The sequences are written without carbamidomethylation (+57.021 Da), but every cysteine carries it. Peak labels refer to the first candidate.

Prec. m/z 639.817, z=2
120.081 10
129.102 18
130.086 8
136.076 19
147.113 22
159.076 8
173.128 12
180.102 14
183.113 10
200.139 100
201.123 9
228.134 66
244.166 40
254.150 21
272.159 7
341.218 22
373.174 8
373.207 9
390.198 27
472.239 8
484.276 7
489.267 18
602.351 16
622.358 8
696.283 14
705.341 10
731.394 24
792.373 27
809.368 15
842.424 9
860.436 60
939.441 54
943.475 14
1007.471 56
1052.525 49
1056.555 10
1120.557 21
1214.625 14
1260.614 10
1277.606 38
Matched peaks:
- y(1) +K, 147.113
- y(3) +NE, 390.198
- y(4) +V, 489.267
- y(5) +L, 602.351
- y(6) +E, 731.394
- y(7) +E, 860.436
- y(8) +M(ox), 1007.471
- y(9) +L, 1120.557
- b(2) +AS, 159.076
- b(3) +L, 272.159
- y(1)-H2O, 129.102
- y(1)-NH3, 130.086
- y(3)-NH3, 373.174
- y(4)-NH3, 472.239
- y(7)-H2O, 842.424
- y(8)-CH4SO, 943.475
- y(9)-CH4SO, 1056.555
- b(3)-H2O, 254.150
- a(3), 244.166
Call: ASLM(ox)EELVNEK 99%
Modified residues: oxidation on M4
Monoisotopic mass: 1277.6173 Da
Observed mass: 1277.619 Da
Residues whose order the peaks leave open: A1-S2, N9-E10

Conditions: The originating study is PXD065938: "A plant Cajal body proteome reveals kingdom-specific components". The sample was prepared from Nicotiana benthamiana. The sample: material: leaf nuclear fractions and isolated Cajal bodies; extract: fluorescence-activated sorted nuclei and particles, crosslink reversed; method: label-free, Orbitrap Exploris 480, top20 HCD; pooled peak list. Protein cleavage by trypsin. The peak lists were processed by MaxQuant, which moves fragments of known charge to their 1+ m/z.